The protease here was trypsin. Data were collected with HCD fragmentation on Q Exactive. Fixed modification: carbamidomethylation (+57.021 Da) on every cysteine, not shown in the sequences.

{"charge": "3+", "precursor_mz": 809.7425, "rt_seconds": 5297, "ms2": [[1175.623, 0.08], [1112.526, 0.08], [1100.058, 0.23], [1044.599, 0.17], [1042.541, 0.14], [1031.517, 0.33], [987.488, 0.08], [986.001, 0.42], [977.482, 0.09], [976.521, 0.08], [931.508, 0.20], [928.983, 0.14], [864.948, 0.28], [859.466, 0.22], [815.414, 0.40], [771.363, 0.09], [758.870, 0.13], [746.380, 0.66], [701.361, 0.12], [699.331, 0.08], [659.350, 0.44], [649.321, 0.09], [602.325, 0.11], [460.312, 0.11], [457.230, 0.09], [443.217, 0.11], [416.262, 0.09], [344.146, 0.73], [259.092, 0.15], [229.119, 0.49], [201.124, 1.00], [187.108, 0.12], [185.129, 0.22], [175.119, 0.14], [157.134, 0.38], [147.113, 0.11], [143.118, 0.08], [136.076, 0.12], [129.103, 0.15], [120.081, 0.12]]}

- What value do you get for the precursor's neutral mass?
  The value is 2426.206 Da, the product of (m/z − 1.00728) and 3.

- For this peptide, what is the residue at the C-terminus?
  That is arginine (R).

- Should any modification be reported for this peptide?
  Modifications to report: none.

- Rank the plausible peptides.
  {"DLDLNQVLDRDVGDLSGGELQR": "very high, 99%"}

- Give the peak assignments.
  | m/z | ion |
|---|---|
| 175.119 | y1 |
| 201.124 | a2 |
| 229.119 | b2 |
| 344.146 | b3 |
| 416.262 | y3 |
| 457.230 | b4 |
| 602.325 | y5 |
| 649.321 | b11^2 |
| 659.350 | y6 |
| 699.331 | b6 |
| 701.361 | y13^2 |
| 746.380 | y7 |
| 758.870 | y14^2 |
| 815.414 | y15^2 |
| 859.466 | y8 |
| 864.948 | y16^2 |
| 928.983 | y17^2 |
| 977.482 | y18-NH3^2 |
| 986.001 | y18^2 |
| 1031.517 | y10 |
| 1042.541 | y19^2 |
| 1100.058 | y20^2 |

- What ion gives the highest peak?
  Peak m/z 201.124 -> a2: the first 2 residues (DL), charge 1+, minus CO.

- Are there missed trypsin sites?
  The sequence shows 1: after R10.

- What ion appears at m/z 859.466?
  m/z: 859.466 | Ion: y8 | Description: the last 8 residues (LSGGELQR), charge 1+